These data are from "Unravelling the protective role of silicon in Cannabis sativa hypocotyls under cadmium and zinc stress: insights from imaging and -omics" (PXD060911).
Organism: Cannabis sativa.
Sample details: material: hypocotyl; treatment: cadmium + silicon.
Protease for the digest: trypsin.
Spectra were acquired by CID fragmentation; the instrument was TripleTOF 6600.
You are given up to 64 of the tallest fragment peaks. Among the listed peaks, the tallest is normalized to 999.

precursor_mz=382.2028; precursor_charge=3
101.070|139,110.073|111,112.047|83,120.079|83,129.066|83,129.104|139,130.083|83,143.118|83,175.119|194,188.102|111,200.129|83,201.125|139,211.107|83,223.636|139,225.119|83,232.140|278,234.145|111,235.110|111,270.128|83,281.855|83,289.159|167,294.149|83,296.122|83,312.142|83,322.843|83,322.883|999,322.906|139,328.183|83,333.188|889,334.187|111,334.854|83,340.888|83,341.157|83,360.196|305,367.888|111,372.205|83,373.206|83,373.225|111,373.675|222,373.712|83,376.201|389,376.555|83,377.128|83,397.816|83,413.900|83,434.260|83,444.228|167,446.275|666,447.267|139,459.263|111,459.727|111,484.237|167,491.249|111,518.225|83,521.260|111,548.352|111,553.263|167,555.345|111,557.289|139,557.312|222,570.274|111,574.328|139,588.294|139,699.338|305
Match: KEPESQLASR (very high)
Monoisotopic mass: 1143.5884 Da
Mass error: -1.6 ppm
Matched intensity: 36%
Observed mass: 1143.587 Da
Labelled peaks:
333.19 → y(3)
446.28 → y(4)
376.20 → p-H2O 3+
699.34 → b(6)
557.31 → y(5)-NH3
175.12 → y(1)
444.23 → y(8) 2+
484.24 → b(4)
553.26 → b(5)-H2O
101.07 → imm. Q
223.64 → y(4) 2+
574.33 → y(5)
341.16 → b(6)-H2O 2+